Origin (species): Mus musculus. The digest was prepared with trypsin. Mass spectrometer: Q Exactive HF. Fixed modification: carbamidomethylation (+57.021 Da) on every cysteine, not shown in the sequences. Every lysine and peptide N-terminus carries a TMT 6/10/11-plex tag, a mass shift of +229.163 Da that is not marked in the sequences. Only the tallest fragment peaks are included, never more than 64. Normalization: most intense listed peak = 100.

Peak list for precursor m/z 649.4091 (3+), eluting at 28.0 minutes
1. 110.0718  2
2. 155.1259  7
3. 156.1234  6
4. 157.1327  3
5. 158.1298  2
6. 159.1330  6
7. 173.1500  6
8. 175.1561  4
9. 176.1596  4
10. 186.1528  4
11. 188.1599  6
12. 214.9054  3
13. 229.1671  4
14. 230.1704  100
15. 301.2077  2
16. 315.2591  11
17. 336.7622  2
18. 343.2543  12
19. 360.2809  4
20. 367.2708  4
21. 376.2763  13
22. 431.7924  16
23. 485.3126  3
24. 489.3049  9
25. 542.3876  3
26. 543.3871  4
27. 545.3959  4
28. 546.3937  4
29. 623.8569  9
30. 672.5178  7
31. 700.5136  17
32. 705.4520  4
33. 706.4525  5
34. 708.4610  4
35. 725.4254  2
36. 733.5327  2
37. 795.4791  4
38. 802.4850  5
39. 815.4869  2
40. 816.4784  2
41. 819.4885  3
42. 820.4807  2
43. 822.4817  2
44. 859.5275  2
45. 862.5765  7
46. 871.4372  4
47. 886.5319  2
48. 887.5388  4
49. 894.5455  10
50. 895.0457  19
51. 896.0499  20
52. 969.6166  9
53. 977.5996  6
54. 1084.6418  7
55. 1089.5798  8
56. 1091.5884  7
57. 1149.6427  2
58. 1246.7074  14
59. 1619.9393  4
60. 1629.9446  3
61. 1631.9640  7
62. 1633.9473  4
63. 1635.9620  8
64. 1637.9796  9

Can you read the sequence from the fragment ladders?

The neutral mass is 1945.205 Da for the 3+ precursor at m/z 649.4091.

y-ion ladder, read starting at the C-terminus, from H2O plus a proton (19.018):
y1 376.2763: +357.2585 = K(+229.16)
y2 733.5327: +357.2564 = K(+229.16)
y3 862.5765: +129.0438 = E
y4 977.5996: +115.0231 = D
y6 1149.6427: +172.0431 = a gap consistent with D + G
y7 1246.7074: +97.0647 = P
Delta mass, final y ion to intact peptide (MH+): 699.51 = a gap consistent with K(+229.16) + L/I, after taking off the terminal +229.16

Stepping through the b ions from the N-terminus, beginning from a proton (1.007):
b1 343.2543: +342.2470 = L/I with the terminal +229.16
b2 700.5136: +357.2593 = K(+229.16)
b? 969.6166: +269.1030 = a gap that this step does not resolve
b? 1084.6418: +115.0252 = D
Spacing between the final b ion and MH+ minus water: 843.56 = a gap that this step does not resolve

From these steps alone: LKP[172.0431 Da]DEKK. Leu and Ile weigh the same, so both are written L.

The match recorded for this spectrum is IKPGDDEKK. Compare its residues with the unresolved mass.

Gap 172.0431 -> GD (172.048)
Peptide mass: 1945.202 Da (calculated).

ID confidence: very strong
Peak assignments: y1 = 376.2763, y2 = 733.5327, y2^2+ = 367.2708, y3 = 862.5765, y3^2+ = 431.7924, y4 = 977.5996, y4^2+ = 489.3049, y6 = 1149.6427, y7 = 1246.7074, y7^2+ = 623.8569, y8^2+ = 802.4850, b1 = 343.2543, b2 = 700.5136, b5 = 969.6166, b5^2+ = 485.3126, b6 = 1084.6418, a1 = 315.2591, a2 = 672.5178, PGDDEK internal = 871.4372, intact tag = 230.1704